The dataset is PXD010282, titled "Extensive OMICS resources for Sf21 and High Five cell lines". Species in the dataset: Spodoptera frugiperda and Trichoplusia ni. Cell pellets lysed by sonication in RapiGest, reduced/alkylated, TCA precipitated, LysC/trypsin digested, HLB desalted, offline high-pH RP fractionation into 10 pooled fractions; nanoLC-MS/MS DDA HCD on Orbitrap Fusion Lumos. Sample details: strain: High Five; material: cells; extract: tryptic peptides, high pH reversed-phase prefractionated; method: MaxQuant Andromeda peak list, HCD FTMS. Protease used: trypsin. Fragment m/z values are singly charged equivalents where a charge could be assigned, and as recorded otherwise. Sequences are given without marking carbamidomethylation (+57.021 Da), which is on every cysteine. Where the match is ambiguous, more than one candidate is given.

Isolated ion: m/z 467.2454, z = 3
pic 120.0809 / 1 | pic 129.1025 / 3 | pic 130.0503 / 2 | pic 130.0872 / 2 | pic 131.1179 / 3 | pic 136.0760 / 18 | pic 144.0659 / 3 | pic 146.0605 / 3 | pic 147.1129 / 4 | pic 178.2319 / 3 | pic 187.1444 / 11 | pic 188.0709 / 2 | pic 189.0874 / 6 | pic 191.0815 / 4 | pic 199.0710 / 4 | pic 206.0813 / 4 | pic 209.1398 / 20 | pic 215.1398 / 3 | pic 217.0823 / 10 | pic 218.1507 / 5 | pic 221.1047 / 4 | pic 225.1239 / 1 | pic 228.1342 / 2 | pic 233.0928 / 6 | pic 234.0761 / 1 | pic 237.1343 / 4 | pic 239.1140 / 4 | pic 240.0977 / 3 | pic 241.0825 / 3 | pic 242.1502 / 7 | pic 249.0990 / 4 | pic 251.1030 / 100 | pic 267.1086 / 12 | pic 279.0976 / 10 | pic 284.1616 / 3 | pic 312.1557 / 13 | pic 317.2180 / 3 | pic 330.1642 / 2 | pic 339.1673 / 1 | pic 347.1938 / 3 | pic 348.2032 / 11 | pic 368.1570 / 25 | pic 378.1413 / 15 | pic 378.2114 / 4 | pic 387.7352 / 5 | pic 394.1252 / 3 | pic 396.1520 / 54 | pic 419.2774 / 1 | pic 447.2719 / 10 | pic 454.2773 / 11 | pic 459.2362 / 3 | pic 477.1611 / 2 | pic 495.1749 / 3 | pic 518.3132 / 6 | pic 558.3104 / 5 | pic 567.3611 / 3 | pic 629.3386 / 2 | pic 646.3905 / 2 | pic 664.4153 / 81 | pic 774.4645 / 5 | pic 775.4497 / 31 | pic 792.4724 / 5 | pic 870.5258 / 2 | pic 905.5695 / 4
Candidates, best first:
* DYDTLQPLHVAK: secure
Mods: none
Calculated mass: 1398.7143 Da
Cleavages seen: 10 of 11
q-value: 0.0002
From protein: Electron transfer flavoprotein subunit beta (LOC113505026, A0A7E5WRD6)
Position in protein: 93-104
Taxon: Trichoplusia ni
Residues whose order the peaks leave open: D1-Y2
Peaks accounted for: y1-H2O 129.1025, y1-NH3 130.0872, Y immonium 136.0760, y1 147.1129, internal-TL-CO 187.1444, internal-DT-CO 189.0874, internal-DT-H2O 199.0710, internal-HV-CO 209.1398, internal-TL 215.1398, internal-DT 217.0823, y2 218.1507, internal-HV 237.1343, internal-LQ 242.1502, a2 251.1030, b2 279.0976, internal-DTL-H2O 312.1557, y3 317.2180, internal-DTL 330.1642, internal-PLH 348.2032, b3 394.1252, internal-PLHV 447.2719, y4 454.2773, b4-H2O 477.1611, b4 495.1749, y5 567.3611, y6 664.4153, y7-NH3 775.4497, y7 792.4724